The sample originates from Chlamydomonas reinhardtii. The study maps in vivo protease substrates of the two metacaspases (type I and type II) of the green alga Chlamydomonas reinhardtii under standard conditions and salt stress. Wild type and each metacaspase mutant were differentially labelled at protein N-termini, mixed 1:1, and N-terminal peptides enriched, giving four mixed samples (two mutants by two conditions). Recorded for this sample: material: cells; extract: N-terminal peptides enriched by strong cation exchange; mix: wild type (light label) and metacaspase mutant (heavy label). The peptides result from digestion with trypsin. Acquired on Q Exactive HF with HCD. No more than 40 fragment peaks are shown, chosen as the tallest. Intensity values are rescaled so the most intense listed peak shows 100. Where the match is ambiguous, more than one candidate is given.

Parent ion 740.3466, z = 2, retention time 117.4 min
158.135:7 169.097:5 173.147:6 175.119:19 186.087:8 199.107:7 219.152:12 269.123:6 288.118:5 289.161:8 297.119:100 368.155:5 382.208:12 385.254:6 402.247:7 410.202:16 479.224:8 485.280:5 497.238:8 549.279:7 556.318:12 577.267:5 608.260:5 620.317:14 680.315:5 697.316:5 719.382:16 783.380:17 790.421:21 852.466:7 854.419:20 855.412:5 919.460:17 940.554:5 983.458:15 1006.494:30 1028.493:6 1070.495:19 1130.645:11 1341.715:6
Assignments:
175.119: y1 +R
289.161: y2 +N
402.247: y3 +L
549.279: y4 +M(ox)
620.317: y5 +A
783.380: y6 +Y
854.419: y7 +A
983.458: y8 +E
1070.495: y9 +S
297.119: b3 +(pyro)-QGQ
410.202: b4 +L
497.238: b5 +S
697.316: b7 +EA
485.280: y4-CH4SO
556.318: y5-CH4SO
719.382: y6-CH4SO
790.421: y7-CH4SO
919.460: y8-CH4SO
1006.494: y9-CH4SO
479.224: b5-H2O
608.260: b6-H2O
269.123: a3
382.208: a4
186.087: internal-GQ
288.118: internal-SEA
What it could be: {"(pyro)-QGQLSEAYAM(ox)LNR": "99%"}
PTMs: cyclisation to pyroglutamate on the N-terminus and oxidation on M10
Molecular formula: C62H98N18O22S
Monoisotopic mass: 1478.6824 Da
Mass error: -2.5 ppm
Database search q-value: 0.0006
Organism: Chlamydomonas reinhardtii
Residues whose order the peaks leave open: Q1-Q3